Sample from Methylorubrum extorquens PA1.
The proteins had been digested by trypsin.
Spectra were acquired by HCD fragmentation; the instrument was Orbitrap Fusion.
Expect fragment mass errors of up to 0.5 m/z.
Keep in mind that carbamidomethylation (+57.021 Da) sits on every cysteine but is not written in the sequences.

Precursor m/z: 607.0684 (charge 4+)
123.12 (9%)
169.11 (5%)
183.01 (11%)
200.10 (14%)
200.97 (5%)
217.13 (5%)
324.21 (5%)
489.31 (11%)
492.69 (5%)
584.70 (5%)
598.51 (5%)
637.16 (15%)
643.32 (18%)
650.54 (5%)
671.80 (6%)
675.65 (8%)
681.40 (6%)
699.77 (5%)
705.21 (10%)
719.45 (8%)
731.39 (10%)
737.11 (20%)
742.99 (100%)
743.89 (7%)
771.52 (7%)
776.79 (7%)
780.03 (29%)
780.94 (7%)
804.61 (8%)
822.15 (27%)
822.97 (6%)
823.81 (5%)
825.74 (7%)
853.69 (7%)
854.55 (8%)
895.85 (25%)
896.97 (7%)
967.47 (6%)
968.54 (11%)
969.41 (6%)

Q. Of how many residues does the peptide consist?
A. It contains 21 residues.

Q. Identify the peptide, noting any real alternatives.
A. AQLADHFTLERPEVVTEQVSR [99%]

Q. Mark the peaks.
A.
b2-17 183.01
b2 200.10
y4 489.31
y16^3 643.32
y11^2 650.54
y18^3 705.21
y6 719.45
y19^3 742.99
y13^2 771.52
b14^2 804.61
y14^2 822.15
y15^2 or b16-18^2 895.85

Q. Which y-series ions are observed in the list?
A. y4, y6, y11, y13, y14, y16, y18 and y19.

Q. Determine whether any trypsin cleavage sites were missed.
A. No missed cleavages.

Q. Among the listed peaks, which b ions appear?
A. b2 and b14.